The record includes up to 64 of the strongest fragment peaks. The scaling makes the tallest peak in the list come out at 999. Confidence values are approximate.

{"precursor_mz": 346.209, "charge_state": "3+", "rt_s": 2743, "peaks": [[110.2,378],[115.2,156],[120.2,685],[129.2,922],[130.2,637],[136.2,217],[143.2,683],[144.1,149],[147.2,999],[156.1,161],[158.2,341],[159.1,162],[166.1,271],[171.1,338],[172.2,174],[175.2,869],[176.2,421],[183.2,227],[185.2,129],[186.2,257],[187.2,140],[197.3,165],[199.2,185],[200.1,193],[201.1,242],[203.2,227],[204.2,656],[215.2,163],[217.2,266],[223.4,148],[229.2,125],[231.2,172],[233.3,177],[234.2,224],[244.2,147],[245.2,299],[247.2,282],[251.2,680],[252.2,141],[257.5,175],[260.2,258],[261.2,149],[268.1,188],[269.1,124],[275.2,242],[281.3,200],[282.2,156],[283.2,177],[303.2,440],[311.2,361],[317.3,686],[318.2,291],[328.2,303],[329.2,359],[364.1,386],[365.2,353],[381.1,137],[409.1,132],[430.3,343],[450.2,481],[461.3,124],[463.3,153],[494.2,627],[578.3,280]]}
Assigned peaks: 147.2: y1 +K | 260.2: y2 +L | 317.3: y3 +G | 430.3: y4 +I | 251.2: b2 +IH | 183.2: b3++ +N | 494.2: b4 +E | 110.2: Imm-H
Suggested sequence: IHNELIGLK (firm)
Modifications: none
Chemical formula: C47H81N13O13
Share of listed intensity explained: 21%
Cleavages seen: 7 of 8
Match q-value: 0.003
Neutral mass: 1035.605 Da
Residues whose order the peaks leave open: I1-H2

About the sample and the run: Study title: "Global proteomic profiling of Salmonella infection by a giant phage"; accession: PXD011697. The material is from Salmonella phage SPN3US. Conditions of this sample: material: cells; medium: M9CA medium with glucose. Digest: trypsin. Measured on Orbitrap Fusion Lumos. Fragments were measured at unit resolution, so match them within 0.5 m/z.